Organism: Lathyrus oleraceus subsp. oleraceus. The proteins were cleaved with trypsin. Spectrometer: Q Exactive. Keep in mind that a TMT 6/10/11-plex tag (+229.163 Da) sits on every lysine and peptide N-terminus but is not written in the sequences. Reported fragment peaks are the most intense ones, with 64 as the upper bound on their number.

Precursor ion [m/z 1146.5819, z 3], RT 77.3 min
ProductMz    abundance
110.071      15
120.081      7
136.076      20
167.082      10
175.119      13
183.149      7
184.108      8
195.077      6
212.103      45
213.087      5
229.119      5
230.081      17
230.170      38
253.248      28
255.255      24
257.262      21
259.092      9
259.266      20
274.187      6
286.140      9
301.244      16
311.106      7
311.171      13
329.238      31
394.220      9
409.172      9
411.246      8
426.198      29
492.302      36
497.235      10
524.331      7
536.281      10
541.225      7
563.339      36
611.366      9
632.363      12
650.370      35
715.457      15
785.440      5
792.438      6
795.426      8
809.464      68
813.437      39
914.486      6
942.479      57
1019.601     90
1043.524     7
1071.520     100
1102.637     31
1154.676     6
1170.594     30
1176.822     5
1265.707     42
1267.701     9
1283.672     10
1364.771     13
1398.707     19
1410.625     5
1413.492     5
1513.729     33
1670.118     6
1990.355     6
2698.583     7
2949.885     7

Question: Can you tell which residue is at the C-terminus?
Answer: Arginine, R.

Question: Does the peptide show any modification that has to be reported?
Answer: Yes. Reportable: oxidation on M19.

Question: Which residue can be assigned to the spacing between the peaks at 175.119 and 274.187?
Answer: The residue matching the gap of 99.068 is valine (V), residue mass 99.068.

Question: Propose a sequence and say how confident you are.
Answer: VYASYEEVLDDPNVDAVYM(ox)PLPTSLHVR (firm, 99%)

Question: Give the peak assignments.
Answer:
175.119 → y1+
274.187 → y2+
411.246 → y3+
524.331 → y4+
611.366 → y5+
809.464 → y7+
1019.601 → y9+
329.238 → b1+
492.302 → b2+
563.339 → b3+
650.370 → b4+
813.437 → b5+
942.479 → b6+
1071.520 → b7+
1170.594 → b8+
1283.672 → b9+
1398.707 → b10+
1513.729 → b11+
394.220 → y3-NH3+
792.438 → y7-NH3+
1102.637 → y10-CH4SO+
1265.707 → y11-CH4SO+
1364.771 → y12-CH4SO+
632.363 → b4-H2O+
795.426 → b5-H2O+
301.244 → a1+
785.440 → a5+
914.486 → a6+
1043.524 → a7+
184.108 → int(PN-CO)
212.103 → int(PN)
213.087 → int(DP)
229.119 → int(EV)
259.092 → int(EE)
286.140 → int(VDA)
311.106 → int(YM(ox))
311.171 → int(PNV)
426.198 → int(DPNV)
497.235 → int(PNVDA)
536.281 → int(PTSLH)
110.071 → immonium H
136.076 → immonium Y
230.170 → intact tag

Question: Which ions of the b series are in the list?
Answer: b1, b2, b3, b4, b5, b6, b7, b8, b9, b10 and b11.

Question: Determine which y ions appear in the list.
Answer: y1, y2, y3, y4, y5, y7 and y9.

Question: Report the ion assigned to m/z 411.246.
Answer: m/z 411.246 is labelled y3+, which refers to the last 3 residues (HVR), charge 1+.